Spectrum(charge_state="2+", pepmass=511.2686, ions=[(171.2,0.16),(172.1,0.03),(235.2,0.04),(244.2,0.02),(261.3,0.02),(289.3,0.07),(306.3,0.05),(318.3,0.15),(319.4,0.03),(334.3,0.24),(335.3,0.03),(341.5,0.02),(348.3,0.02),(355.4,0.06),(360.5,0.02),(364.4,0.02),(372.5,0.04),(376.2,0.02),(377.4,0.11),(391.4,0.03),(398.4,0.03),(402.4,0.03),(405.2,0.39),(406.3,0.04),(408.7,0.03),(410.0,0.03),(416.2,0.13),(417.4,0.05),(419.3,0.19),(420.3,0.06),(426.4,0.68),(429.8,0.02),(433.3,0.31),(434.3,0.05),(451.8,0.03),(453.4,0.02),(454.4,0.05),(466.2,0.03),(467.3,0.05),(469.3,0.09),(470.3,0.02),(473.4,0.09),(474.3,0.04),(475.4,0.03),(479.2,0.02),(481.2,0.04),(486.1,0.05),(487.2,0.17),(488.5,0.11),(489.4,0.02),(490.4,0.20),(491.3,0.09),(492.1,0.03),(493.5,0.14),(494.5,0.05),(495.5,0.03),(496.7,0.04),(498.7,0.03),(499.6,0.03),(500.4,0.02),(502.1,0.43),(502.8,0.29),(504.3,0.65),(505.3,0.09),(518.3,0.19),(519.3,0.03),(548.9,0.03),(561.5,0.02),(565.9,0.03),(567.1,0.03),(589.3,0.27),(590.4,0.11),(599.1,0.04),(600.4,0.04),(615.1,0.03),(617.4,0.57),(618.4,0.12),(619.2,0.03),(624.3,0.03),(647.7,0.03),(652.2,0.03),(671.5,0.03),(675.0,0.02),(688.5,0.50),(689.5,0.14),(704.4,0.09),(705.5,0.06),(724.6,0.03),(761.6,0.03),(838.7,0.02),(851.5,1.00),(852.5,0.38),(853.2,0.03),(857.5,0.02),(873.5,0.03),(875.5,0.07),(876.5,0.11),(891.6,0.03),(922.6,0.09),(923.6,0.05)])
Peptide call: VAYALADGNK
ID confidence: very strong, 99%
Elemental formula: C45H72N12O15; Theoretical neutral mass: 1020.5240 Da; Mass error: -1.3 ppm; Matched intensity: 71%; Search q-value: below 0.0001; Observed mass: 1020.523 Da; Order not fixed by the main ion series: none
Fragment matches: b2 171.2 | y2 261.3 | a3 306.3 | y3 318.3 | b3 334.3 | a4 377.4 | b4 405.2 | b4 M+1 406.3 | y4-NH3 416.2 | y8++ 426.4 | y4 433.3 | y4 M+1 434.3 | y5-NH3 487.2 | a5 490.4 | precursor-H2O++ 502.1 | y5 504.3 | y5 M+1 505.3 | b5 518.3 | b5 M+1 519.3 | b6 589.3 | b6 M+1 590.4 | y6 617.4 | y6 M+1 618.4 | y7 688.5 | y7 M+1 689.5 | b7 704.4 | b7 M+1 705.5 | y8 851.5 | y8 M+1 852.5 | b9-H2O 857.5 | b9 875.5 | y9 922.6 | y9 M+1 923.6

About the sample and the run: The study covers Bathymodiolus thermophilus and Bathymodiolus azoricus. The sample: material: gill tissue. Proteolysis was carried out with trypsin. The fragment scans are low resolution (about ±0.5 m/z).